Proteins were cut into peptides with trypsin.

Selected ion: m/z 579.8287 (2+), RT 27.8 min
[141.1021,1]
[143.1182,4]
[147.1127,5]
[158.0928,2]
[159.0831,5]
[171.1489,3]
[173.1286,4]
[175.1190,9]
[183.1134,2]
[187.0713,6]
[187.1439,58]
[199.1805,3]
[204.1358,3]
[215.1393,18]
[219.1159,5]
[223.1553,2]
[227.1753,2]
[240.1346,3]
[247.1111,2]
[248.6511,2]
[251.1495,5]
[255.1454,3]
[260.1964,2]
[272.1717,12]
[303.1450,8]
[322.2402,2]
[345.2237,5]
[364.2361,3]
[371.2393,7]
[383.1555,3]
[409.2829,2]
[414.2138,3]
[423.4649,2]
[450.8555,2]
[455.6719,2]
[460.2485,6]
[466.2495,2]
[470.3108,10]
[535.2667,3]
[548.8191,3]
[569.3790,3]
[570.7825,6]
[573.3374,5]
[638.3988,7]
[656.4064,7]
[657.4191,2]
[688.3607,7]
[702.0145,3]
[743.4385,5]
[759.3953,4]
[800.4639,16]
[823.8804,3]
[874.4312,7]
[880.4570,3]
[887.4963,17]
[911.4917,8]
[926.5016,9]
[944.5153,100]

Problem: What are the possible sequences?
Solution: TLGSGSSVVVPR
Confidence: 0.99

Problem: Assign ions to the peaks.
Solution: 158.09 (y1-NH3+) | 175.12 (y1+) | 187.14 (a2+) | 215.14 (b2+) | 255.15 (y2-NH3+) | 272.17 (y2+) | 371.24 (y3+) | 470.31 (y4+) | 569.38 (y5+) | 638.40 (y6-H2O+) | 656.41 (y6+) | 743.44 (y7+) | 800.46 (y8+) | 887.50 (b10+) | 926.50 (y10-H2O+) | 944.52 (y10+)

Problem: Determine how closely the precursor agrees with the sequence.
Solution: The error is +2.1 ppm relative to the theoretical m/z of 579.8275.